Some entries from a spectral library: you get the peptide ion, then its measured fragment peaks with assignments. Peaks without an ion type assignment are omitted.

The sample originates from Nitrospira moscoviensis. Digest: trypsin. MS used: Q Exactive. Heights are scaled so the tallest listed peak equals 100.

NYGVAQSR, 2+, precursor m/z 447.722
<peaks>
[72.081,46] "imm V"
[87.056,16] "a1"
[136.075,86] "imm Y"
[158.091,22] "y1-NH3"
[175.118,74] "y1"
[250.117,100] "a2"
[278.112,22] "b2"
[335.134,15] "b3"
[461.246,53] "y4"
[617.332,93] "y6"
</peaks>
Reliability: 0.98

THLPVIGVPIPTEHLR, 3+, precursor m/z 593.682
<peaks>
[175.119,59] "y1"
[239.114,33] "b2"
[352.198,50] "b3"
[367.236,15] "int(PVIG)"
[376.706,23] "y6^2"
[548.325,14] "b5"
[655.356,16] "y5"
[718.429,31] "b7"
[752.406,100] "y6"
[817.493,22] "b8"
[962.545,46] "y8"
</peaks>
Reliability: 0.99

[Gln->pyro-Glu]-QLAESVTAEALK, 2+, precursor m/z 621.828
<peaks>
[86.097,100] "imm L/I"
[102.055,74] "imm E"
[129.102,60] "y1-H2O"
[130.086,27] "y1-NH3"
[147.112,60] "y1"
[173.091,25] "int(TA)"
[201.086,84] "int(AE)"
[207.112,32] "b2-H2O"
[260.195,23] "y2"
[268.164,19] "a3"
[270.106,22] "int(AES-H2O)"
[272.124,26] "int(AEA)"
[288.119,19] "int(AES)"
[296.159,49] "b3"
[331.232,25] "y3"
[373.172,17] "int(TAEA)"
[397.206,26] "a4"
[425.204,19] "b4"
[531.314,25] "y5"
[632.361,71] "y6"
[731.420,37] "y7"
[818.447,45] "y8"
[929.479,18] "y9-H2O"
</peaks>
Reliability: 0.99